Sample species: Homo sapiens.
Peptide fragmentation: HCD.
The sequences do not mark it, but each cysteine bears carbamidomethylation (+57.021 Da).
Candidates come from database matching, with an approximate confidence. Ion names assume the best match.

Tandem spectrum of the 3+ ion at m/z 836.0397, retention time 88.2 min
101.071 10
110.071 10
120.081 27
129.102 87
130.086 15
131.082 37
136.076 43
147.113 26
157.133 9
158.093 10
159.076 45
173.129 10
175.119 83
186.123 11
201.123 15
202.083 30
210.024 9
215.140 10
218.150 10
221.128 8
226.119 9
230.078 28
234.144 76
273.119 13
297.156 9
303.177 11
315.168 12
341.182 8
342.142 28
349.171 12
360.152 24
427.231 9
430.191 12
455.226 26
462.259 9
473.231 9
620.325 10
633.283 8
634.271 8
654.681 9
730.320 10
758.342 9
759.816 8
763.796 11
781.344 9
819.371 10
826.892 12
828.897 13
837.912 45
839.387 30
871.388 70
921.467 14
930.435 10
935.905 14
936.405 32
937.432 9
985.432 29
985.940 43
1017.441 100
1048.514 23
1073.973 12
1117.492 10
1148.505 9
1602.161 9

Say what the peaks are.
147.113 y1 +K, 234.144 y2 +S, 349.171 y3 +D, 462.259 y4 +L, 930.435 y8, 758.342 y13 2+, 871.388 y15 2+ +PE, 935.905 y16 2+ +E, 1017.441 y17 2+ +Y, 1073.973 y18 2+ +L, 1117.492 y19 2+ +S, 159.076 b2 +SA, 273.119 b3 +N, 360.152 b4 +S, 473.231 b5 +L, 129.102 y1-H2O, 130.086 y1-NH3, 839.387 y15-CH4SO 2+, 342.142 b4-H2O, 455.226 b5-H2O, 131.082 a2, 173.129 int. SL-CO, 201.123 int. SL, 202.083 int. NS, 297.156 int. NSL-H2O, 315.168 int. NSL, 101.071 imm(Q), 120.081 imm(F), 136.076 imm(Y), 936.405 y16 2+ M+1

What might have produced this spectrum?
SANSLYEPEGERQDSSM[+15.9949]FLDSK 99%

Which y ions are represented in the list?
y1, y2, y3, y4, y8, y13, y15, y16, y17, y18 and y19.